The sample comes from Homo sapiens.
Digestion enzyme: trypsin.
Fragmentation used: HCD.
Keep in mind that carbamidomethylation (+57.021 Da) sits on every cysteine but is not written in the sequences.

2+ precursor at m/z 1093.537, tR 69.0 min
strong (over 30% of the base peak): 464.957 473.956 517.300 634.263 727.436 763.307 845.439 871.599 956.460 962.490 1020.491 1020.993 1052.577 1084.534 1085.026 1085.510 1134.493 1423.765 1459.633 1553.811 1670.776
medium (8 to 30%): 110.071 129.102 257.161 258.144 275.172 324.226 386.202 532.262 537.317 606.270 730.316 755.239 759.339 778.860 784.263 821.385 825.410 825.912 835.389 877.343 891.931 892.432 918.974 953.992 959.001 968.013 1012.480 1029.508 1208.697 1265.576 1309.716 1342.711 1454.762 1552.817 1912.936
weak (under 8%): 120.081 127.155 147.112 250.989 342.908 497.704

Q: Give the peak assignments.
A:
- imm. H, 110.071
- imm. F, 120.081
- y1-18, 129.102
- y1, 147.112
- y2-18, 257.161
- y2-17, 258.144
- y2, 275.172
- internal PIL, 324.226
- y3-18, 386.202
- y4, 517.300
- a5, 606.270
- b5, 634.263
- y6, 727.436
- b12(2+), 730.316
- b6, 763.307
- b13(2+), 778.860
- b14(2+), 835.389
- y14(2+), 845.439
- b7, 877.343
- b15(2+), 891.931
- b15(2+)+i, 892.432
- y15(2+), 918.974
- y16-17(2+), 953.992
- b16(2+), 956.460
- y16(2+), 962.490
- b17(2+), 1020.491
- b17(2+)+i, 1020.993
- y9, 1052.577
- precursor-18(2+), 1084.534
- precursor-17(2+), 1085.026
- b9, 1134.493
- y10, 1208.697
- y11, 1309.716
- y12, 1423.765
- b12, 1459.633
- y13, 1552.817
- y13+i, 1553.811

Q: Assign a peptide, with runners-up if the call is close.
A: FDSFHENTRPPMPILEQK
ID confidence: very strong, 99%